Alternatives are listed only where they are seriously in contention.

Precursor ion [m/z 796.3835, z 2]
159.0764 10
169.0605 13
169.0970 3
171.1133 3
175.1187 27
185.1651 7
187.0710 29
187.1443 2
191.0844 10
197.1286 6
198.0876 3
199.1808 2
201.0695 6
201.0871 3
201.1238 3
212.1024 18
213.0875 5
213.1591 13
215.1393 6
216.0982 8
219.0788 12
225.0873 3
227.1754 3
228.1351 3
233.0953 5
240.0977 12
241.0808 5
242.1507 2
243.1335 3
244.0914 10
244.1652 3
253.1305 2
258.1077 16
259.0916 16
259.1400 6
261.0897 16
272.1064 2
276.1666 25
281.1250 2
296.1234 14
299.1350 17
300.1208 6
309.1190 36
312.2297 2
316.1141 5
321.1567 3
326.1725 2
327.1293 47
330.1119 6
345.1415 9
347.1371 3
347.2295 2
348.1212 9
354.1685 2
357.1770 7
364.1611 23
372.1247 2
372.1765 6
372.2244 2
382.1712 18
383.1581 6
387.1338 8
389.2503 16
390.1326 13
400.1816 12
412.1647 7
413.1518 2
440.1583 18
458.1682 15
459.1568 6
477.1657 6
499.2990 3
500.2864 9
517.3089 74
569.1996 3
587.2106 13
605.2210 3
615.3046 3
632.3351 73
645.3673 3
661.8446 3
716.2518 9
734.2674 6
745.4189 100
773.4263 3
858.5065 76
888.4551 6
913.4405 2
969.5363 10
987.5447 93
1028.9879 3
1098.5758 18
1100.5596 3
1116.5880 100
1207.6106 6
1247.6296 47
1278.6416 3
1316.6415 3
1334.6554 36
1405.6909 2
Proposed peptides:
1. EGASMEEIIDQITR, probability 99%
Molecular formula: C65H110N18O26S | Monoisotopic mass: 1590.7559 Da | Precursor mass error: -2.2 ppm | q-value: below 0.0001 | Species: Ruegeria pomeroyi
Interpreted peaks: 159.08 is a2+ | 169.06 is b2-H2O+ | 175.12 is y1+ | 187.07 is b2+ | 187.14 is int(IT-CO) | 191.08 is int(SM-CO) | 197.13 is int(IT-H2O) | 198.09 is int(GAS-H2O) | 199.18 is int(II-CO) | 201.07 is int(SM-H2O) | 215.14 is int(IT) | 216.10 is int(GAS) | 219.08 is int(SM) | 227.18 is int(II) | 233.10 is int(ME-CO) | 240.10 is b3-H2O+ | 241.08 is int(EE-H2O) | 242.15 is int(QI) | 243.13 is int(EI) | 244.09 is int(DQ) | 258.11 is b3+ | 259.09 is int(EE) | 259.14 is y2-NH3+ | 261.09 is int(ME) | 276.17 is y2+ | 327.13 is b4-H2O+ | 330.11 is int(SME-H2O) | 345.14 is b4+ | 347.14 is int(GASM) | 348.12 is int(SME) | 354.17 is int(EEI-H2O) | 357.18 is int(IDQ) | 372.12 is int(MEE-H2O) | 372.18 is int(EEI) | 372.22 is y3-NH3+ | 389.25 is y3+ | 390.13 is int(MEE) | 458.17 is b5-H2O+ | 477.17 is int(SMEE) | 499.30 is y4-H2O+ | 500.29 is y4-NH3+ | 517.31 is y4+ | 587.21 is b6-H2O+ | 605.22 is b6+ | 615.30 is y5-NH3+ | 632.34 is y5+ | 716.25 is b7-H2O+ | 734.27 is b7+ | 745.42 is y6+ | 858.51 is y7+ | 969.54 is y8-H2O+ | 987.54 is y8+ | 1098.58 is y9-H2O+ | 1116.59 is y9+ | 1247.63 is y10+ | 1316.64 is y11-H2O+ | 1334.66 is y11+ | 1405.69 is y12+

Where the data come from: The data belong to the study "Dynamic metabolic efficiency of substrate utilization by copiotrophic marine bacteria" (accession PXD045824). The study covers Alteromonas macleodii and Ruegeria pomeroyi DSS-3. Conditions of this sample: strain: DSS-3; material: cells; medium: acetate. Proteolysis: trypsin. Instrument of acquisition: Orbitrap Fusion.